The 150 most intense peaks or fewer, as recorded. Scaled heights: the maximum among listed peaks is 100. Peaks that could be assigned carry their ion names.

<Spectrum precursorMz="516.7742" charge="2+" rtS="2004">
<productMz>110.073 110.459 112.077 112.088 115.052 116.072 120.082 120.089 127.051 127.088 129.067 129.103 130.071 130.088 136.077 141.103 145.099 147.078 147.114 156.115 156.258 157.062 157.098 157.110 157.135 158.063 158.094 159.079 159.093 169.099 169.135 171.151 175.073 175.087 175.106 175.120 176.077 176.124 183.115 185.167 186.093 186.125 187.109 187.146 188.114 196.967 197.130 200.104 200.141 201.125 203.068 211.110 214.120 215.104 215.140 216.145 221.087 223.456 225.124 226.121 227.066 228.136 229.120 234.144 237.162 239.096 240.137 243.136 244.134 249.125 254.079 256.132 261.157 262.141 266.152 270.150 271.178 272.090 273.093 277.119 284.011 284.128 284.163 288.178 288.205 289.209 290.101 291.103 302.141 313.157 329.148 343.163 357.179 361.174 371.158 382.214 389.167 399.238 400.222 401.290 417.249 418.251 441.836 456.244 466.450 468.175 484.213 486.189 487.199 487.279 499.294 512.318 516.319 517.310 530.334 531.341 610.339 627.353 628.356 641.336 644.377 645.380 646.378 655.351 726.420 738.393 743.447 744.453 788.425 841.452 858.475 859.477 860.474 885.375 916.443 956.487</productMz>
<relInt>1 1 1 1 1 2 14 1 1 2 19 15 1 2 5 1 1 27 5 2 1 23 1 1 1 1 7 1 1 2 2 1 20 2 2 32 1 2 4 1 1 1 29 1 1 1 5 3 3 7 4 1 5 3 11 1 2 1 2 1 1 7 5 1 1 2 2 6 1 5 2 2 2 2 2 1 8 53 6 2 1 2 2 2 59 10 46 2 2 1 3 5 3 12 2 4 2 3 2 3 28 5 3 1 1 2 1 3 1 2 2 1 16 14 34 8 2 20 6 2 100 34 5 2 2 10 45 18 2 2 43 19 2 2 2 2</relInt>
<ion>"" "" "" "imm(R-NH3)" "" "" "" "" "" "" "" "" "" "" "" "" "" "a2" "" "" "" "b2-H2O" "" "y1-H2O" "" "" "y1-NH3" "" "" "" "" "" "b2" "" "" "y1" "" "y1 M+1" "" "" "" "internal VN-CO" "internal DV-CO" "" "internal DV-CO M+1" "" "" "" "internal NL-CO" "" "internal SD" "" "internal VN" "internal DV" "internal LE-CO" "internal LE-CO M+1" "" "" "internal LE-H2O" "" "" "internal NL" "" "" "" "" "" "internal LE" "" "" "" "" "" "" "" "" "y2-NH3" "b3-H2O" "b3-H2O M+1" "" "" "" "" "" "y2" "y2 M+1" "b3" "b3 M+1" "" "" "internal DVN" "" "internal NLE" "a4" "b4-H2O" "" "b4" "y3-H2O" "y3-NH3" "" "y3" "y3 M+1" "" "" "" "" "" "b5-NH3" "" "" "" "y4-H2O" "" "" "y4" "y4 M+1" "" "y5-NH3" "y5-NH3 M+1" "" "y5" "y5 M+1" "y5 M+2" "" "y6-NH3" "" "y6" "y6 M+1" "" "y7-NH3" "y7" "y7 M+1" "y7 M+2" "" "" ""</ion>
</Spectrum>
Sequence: SSDVNLELR
Conf.: almost certain
Mass error: +8.8 ppm
Intensity explained: 77%
Bonds covered: 7 of 8
Protein: Guided entry of tail-anchored proteins factor CAMLG (CAMLG, P49069)
Protein's organism: Homo sapiens

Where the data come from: Species of origin: Homo sapiens. The peptide ions were fragmented by HCD.